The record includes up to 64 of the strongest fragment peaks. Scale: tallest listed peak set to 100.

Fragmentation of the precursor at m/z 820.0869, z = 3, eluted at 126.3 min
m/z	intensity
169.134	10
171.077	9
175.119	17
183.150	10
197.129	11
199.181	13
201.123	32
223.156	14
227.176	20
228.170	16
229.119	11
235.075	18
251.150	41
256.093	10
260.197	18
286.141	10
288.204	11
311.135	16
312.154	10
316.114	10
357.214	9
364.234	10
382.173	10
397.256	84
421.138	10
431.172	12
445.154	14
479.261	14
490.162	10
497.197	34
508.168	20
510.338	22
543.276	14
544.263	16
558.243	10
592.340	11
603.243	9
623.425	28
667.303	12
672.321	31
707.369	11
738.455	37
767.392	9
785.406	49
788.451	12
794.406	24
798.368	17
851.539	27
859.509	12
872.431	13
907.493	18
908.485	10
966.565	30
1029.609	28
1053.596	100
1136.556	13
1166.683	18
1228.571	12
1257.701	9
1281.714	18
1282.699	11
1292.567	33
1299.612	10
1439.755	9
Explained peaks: int. LI-CO at 199.18; int. IS at 201.12; int. IH-CO at 223.16; int. LI at 227.18; b2 at 228.17; int. DI at 229.12; int. SM[Oxidation] at 235.08; int. IH at 251.15; y2 at 260.20; int. EDA at 316.11; b3 at 357.21; int. LIH at 364.23; y3 at 397.26; int. M[Oxidation]GTD at 421.14; int. DLIH at 479.26; y4 at 510.34; b5 at 543.28; y5 at 623.43; b6 at 672.32; y6 at 738.46; b7-H2O at 767.39; b7 at 785.41; y7 at 851.54; b8 at 872.43; y8 at 966.57; y9 at 1053.60; y10 at 1166.68; b12-CH4SO at 1228.57; y11 at 1281.71; b12 at 1292.57; y13 at 1439.76
Call: VKEDAEISM[Oxidation]GTDISDIDLIHIK
Confidence: 99%
Next best: none
Modifications: oxidation on M9
Chemical formula: C105H176N26O39S
Error: +3.3 ppm
Share of listed intensity explained: 63%
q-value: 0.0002
Protein: Nop domain-containing protein (nol-58, O45012)
Precursor neutral mass: 2457.239 Da
Order not shown by the fragments: V1-K2, D4-A5, G10-T11, I21-K22

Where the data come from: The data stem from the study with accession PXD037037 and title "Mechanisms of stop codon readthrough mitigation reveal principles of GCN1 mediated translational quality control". Species in the dataset: Caenorhabditis elegans and Homo sapiens. The proteins had been digested by trypsin. Run on Q Exactive HF, fragmented with HCD.